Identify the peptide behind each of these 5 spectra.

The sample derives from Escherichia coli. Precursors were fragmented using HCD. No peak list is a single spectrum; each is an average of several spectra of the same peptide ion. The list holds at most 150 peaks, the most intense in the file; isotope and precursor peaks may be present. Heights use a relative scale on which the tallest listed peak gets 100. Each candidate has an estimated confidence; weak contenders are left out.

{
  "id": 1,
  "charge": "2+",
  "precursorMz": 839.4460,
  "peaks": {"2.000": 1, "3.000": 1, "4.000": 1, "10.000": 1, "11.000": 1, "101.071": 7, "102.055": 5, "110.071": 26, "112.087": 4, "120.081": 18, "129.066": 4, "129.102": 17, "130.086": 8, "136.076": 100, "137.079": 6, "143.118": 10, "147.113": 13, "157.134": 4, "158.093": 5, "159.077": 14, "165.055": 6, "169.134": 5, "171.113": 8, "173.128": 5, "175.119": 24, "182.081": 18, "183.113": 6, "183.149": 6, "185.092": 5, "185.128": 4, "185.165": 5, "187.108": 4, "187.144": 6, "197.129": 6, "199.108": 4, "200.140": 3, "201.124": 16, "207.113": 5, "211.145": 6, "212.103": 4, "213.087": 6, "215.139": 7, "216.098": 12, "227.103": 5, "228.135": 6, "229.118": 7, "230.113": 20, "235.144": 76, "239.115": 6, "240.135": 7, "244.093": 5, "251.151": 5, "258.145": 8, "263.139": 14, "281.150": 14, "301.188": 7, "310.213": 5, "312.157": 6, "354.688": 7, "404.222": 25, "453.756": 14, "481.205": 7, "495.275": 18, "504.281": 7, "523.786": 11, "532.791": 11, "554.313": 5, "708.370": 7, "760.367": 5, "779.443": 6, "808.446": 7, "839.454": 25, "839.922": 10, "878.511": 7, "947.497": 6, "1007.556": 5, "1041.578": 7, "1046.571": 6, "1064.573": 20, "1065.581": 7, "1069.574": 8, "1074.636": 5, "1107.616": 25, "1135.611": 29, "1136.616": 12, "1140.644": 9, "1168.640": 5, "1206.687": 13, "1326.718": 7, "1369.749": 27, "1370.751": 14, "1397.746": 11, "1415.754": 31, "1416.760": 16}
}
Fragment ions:
182.08  y(1)
281.15  y(2)
1074.64  y(10)
1415.75  y(13)
263.14  b(2)
760.37  b(6)
1069.57  b(9)
1168.64  b(10)
1326.72  b(12)
1397.75  b(13)
235.14  a(2)
1041.58  a(9)
1140.64  a(10)
1369.75  a(13)
839.45  p^2
212.10  internal TGA-18
228.14  internal GAV
230.11  internal TGA
240.14  internal VTG-18
258.15  internal VTG
310.21  internal PIV
708.37  internal PEDRPI
102.06  immonium E
112.09  immonium R-17
136.08  immonium Y
137.08  immonium Y+i
1370.75  a(13)+i
1416.76  y(13)+i
Candidate: YVPEDRPIVVTGAVY 0.99
Explained intensity: 45%
Stretches of unproven order: Y1-V2, P3-D5, P7-V9, T11-G12

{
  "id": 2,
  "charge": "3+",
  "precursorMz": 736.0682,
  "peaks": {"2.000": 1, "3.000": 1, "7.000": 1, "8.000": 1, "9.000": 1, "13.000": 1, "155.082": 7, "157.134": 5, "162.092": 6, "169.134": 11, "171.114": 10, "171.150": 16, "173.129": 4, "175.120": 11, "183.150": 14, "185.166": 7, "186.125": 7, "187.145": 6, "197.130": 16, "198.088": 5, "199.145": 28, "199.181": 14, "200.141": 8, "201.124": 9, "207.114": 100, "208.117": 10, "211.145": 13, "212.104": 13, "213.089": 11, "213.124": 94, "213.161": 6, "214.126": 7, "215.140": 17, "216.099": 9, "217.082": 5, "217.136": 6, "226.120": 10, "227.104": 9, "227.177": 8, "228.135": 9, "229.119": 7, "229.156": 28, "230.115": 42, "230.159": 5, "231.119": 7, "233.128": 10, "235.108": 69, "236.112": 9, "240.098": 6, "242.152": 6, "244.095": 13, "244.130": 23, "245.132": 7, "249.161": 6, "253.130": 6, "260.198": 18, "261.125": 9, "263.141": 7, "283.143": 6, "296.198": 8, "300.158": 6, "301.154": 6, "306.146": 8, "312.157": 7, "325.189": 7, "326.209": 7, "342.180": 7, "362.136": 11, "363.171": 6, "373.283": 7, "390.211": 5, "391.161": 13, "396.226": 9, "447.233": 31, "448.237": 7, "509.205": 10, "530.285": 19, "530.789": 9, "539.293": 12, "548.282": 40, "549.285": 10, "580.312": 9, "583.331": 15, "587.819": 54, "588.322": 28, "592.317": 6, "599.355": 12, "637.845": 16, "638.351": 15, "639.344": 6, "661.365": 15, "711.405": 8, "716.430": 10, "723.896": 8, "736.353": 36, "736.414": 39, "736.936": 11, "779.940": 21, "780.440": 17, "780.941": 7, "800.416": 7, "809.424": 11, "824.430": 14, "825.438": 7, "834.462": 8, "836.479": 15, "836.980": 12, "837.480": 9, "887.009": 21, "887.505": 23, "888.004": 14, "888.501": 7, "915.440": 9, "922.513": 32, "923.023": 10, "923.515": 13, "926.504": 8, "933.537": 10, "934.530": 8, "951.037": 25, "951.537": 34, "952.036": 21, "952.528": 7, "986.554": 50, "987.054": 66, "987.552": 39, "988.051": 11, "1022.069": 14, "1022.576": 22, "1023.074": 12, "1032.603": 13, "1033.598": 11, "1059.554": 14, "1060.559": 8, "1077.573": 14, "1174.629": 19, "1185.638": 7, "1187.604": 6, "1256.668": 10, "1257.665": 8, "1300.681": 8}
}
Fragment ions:
260.20  y(2)
373.28  y(3)
187.15  y(3)^2
716.43  y(6)
779.94  y(13)^2
836.48  y(14)^2
887.01  y(15)^2
922.51  y(16)^2
951.04  y(17)^2
986.55  y(18)^2
1022.07  y(19)^2
235.11  b(2)
306.15  b(3)
363.17  b(4)
207.11  a(2)
212.10  internal GAT-18
230.12  internal GAT
301.15  internal AGAT
208.12  a(2)+i
231.12  internal GAT+i
236.11  b(2)+i
780.44  y(13)^2+i
780.94  y(13)^2+2i
836.98  y(14)^2+i
837.48  y(14)^2+2i
887.51  y(15)^2+i
888.00  y(15)^2+2i
888.50  y(15)^2+3i
923.02  y(16)^2+i
923.52  y(16)^2+2i
951.54  y(17)^2+i
952.04  y(17)^2+2i
952.53  y(17)^2+3i
987.05  y(18)^2+i
987.55  y(18)^2+2i
988.05  y(18)^2+3i
1022.58  y(19)^2+i
1023.07  y(19)^2+2i
Candidate: YAAGATLIEMDRVVSQQLIK 0.99
Explained intensity: 40%
Stretches of unproven order: I8-V14, S15-Q17, I19-K20

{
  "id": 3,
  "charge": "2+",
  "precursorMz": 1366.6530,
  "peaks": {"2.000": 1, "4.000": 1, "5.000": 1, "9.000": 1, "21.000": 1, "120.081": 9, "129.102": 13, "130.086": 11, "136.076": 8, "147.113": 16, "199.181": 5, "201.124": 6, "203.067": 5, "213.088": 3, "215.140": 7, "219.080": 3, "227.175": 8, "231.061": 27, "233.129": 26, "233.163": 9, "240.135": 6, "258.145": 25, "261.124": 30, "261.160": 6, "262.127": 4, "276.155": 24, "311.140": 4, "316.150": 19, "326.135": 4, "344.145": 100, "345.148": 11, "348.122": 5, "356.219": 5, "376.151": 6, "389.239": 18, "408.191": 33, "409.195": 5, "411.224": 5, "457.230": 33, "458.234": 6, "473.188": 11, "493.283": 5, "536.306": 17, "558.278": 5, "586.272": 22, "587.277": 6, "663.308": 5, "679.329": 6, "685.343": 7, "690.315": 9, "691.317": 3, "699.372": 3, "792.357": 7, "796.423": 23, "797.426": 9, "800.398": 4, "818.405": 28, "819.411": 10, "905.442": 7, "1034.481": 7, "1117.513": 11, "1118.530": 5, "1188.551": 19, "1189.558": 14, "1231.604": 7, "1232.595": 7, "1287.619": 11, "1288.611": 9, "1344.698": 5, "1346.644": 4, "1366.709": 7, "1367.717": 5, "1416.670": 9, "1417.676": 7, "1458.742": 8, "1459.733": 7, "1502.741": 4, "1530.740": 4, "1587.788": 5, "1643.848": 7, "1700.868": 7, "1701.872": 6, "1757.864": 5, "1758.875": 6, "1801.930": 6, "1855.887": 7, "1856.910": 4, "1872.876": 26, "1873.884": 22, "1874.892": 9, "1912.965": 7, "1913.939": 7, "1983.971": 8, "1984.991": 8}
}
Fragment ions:
147.11  y(1)
276.16  y(2)
389.24  y(3)
536.31  y(4)
699.37  y(5)
796.42  y(6)
1231.60  y(10)
1344.70  y(11)
1458.74  y(12)
1587.79  y(13)
1700.87  y(14)
231.06  b(2)
344.15  b(3)
457.23  b(4)
586.27  b(5)
685.34  b(6)
129.10  y(1)-18
130.09  y(1)-17
258.15  y(2)-18
1983.97  y(17)-64
326.14  b(3)-18
1872.88  b(17)-64
203.07  a(2)
316.15  a(3)
558.28  a(5)
199.18  internal LL-28
219.08  internal AM[+15.9949]
227.18  internal LL
233.13  internal PY-28
233.16  internal FI-28
261.12  internal PY
261.16  internal FI
311.14  internal YF
348.12  internal AM[+15.9949]E
356.22  internal LLE
408.19  internal PYF
120.08  immonium F
136.08  immonium Y
262.13  internal PY+i
345.15  b(3)+i
409.20  internal PYF+i
458.23  b(4)+i
587.28  b(5)+i
797.43  y(6)+i
1232.60  y(10)+i
1459.73  y(12)+i
1701.87  y(14)+i
1873.88  b(17)-64+i
1874.89  b(17)-64+2i
1984.99  y(17)-64+i
Candidate: DDLLEVAM[+15.9949]ELENIALNDPYFIEK plus a sodium ion in place of a proton (+21.982 Da), site not determined 0.99

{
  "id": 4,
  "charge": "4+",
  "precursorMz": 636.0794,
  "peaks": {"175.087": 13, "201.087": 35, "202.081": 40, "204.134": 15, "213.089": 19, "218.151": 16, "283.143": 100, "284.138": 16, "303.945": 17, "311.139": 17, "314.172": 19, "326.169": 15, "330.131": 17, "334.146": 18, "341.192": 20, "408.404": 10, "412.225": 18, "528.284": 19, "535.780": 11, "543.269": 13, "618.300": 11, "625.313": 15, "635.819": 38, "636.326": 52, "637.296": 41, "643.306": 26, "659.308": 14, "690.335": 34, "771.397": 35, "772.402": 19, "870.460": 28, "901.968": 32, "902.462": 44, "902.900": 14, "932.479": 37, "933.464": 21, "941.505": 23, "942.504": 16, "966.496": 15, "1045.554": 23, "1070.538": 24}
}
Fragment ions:
204.13  y(2)
341.19  y(3)
412.23  y(4)
543.27  y(5)
690.34  y(6)
932.48  y(8)
1045.55  y(9)
901.97  y(16)^2
311.14  b(2)
933.46  b(8)-18
283.14  a(2)
326.17  internal PDL
659.31  internal PDLFAD
902.46  y(16)^2+i
Candidate: YFSNVKPDLFADVINKFMAHGK 0.90
Explained intensity: 40%
Stretches of unproven order: Y1-F2, S3-K6, P7-V13, N15-K16, G21-K22

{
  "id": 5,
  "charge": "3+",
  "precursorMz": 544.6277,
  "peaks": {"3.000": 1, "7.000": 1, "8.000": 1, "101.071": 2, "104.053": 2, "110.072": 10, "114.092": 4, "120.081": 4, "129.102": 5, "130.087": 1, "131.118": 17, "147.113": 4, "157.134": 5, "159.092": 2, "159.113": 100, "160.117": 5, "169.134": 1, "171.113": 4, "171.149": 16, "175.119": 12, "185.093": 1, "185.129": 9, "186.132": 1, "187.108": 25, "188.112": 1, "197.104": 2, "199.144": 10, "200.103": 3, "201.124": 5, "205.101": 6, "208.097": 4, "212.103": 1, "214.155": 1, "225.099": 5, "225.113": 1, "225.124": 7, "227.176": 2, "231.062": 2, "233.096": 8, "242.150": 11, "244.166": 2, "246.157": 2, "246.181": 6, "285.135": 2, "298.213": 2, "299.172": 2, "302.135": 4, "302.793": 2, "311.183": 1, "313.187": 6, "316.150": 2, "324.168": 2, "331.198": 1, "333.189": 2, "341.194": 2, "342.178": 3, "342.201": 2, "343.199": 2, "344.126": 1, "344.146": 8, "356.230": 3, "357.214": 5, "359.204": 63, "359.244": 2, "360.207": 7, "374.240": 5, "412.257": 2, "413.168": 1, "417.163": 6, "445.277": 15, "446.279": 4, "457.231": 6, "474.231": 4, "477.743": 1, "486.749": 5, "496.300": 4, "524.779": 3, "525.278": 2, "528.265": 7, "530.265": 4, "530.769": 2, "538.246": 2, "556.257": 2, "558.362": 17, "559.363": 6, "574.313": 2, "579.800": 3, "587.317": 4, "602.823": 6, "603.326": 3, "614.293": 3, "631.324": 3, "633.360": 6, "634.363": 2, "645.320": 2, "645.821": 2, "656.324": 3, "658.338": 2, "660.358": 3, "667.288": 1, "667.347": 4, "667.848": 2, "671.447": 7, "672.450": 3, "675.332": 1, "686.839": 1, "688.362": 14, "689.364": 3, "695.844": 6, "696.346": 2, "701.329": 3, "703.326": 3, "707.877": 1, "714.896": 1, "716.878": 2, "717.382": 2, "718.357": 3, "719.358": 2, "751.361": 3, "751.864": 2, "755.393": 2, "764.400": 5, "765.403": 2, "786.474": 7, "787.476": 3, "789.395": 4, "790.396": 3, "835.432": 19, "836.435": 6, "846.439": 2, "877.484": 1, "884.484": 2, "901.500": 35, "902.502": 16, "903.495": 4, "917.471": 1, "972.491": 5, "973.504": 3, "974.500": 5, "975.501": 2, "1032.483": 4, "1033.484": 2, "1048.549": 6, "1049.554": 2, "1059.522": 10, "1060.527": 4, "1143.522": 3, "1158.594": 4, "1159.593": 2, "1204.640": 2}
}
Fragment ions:
175.12  y(1)
246.16  y(2)
359.24  y(3)
496.30  y(4)
633.36  y(5)
764.40  y(6)
877.48  y(7)
199.14  b(2)
298.21  b(3)
755.39  b(8)
171.15  a(2)
104.05  immonium M
110.07  immonium H
634.36  y(5)+i
765.40  y(6)+i
Candidate: VVVEGVGN[+0.9840]LMHHIAR 0.90
Explained intensity: 10%
Stretches of unproven order: E4-N8